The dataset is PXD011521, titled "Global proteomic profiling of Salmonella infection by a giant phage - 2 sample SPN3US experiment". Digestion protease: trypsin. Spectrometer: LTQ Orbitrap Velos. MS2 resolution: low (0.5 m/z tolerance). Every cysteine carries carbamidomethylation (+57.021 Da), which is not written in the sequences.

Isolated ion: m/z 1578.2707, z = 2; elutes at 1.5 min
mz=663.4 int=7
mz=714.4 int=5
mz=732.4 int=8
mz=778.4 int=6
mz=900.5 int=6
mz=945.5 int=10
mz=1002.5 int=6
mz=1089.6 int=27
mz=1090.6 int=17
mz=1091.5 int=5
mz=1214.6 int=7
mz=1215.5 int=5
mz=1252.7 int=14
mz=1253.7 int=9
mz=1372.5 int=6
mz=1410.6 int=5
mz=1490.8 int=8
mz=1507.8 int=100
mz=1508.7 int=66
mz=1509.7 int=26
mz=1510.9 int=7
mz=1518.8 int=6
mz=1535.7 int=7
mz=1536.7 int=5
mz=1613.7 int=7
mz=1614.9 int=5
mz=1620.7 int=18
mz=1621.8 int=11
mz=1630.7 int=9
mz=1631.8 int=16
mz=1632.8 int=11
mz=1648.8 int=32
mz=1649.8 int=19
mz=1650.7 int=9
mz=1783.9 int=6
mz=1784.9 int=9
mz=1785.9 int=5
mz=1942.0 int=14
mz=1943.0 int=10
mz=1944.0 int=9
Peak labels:
663.4  y(6)
778.4  y(7) +D
1089.6  y(10) +PTL
1252.7  y(11) +Y
1410.6  y(13) +GT
1507.8  y(14) +P
1783.9  y(16) +YL
1942.0  y(18) +GT
945.5  b(9)
1002.5  b(10) +G
1214.6  b(12) +PD
1535.7  b(15) +GTY
1648.8  b(16) +L
1490.8  y(14)-NH3
732.4  b(7)-NH3
1518.8  b(15)-NH3
1630.7  b(16)-H2O
1631.8  b(16)-NH3
1784.9  b(18)-H2O
1620.7  y(15) or a(16)
1090.6  y(10) isotope
1215.5  b(12) isotope
1508.7  y(14) isotope
1536.7  b(15) isotope
1632.8  b(16)-NH3 isotope
1649.8  b(16) isotope
1943.0  y(18) isotope
Peptide: YGLETANPVGPDGTYLPGTYPTLDGVNVFK
Reliability: strong, 90%
Mass error: -7.3 ppm
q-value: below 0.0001
Neutral mass: 3154.527 Da
Residues the ladder does not order: Y1-V9, P11-D12, G13-T14, G18-T19, P21-L23, G25-K30